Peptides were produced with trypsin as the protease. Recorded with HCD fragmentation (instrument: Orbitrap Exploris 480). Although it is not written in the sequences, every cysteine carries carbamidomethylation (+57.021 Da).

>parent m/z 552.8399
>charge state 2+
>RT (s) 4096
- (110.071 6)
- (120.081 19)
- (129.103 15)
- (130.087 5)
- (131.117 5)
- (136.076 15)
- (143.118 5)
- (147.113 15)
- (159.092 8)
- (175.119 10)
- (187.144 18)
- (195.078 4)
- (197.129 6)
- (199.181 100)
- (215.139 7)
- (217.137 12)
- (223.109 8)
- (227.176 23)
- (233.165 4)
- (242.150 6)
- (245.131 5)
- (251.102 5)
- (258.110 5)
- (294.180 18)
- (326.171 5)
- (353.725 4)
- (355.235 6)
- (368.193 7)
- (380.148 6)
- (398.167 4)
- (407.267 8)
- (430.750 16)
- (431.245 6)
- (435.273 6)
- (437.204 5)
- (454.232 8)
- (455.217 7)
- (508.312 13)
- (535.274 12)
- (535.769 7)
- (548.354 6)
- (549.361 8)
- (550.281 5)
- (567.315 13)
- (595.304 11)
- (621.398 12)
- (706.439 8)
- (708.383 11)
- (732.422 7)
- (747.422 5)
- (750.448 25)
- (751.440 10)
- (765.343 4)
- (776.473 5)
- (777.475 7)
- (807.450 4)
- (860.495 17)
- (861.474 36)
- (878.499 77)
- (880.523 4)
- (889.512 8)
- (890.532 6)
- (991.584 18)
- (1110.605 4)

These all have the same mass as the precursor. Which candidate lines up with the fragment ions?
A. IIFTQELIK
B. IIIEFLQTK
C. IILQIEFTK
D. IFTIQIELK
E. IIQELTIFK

(E)

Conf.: 99%
Assigned peaks: [(120.081, "immonium F"), (129.103, "y1-H2O"), (130.087, "y1-NH3"), (147.113, "y1"), (187.144, "int. LT-CO"), (197.129, "int. LT-H2O"), (199.181, "a2"), (215.139, "int. LT"), (227.176, "b2"), (242.150, "int. IQ"), (258.110, "int. QE"), (294.180, "y2"), (355.235, "b3"), (407.267, "y3"), (430.750, "y7-H2O++"), (431.245, "y7-NH3++"), (508.312, "y4"), (621.398, "y5"), (750.448, "y6"), (860.495, "y7-H2O"), (861.474, "y7-NH3"), (878.499, "y7"), (991.584, "y8")]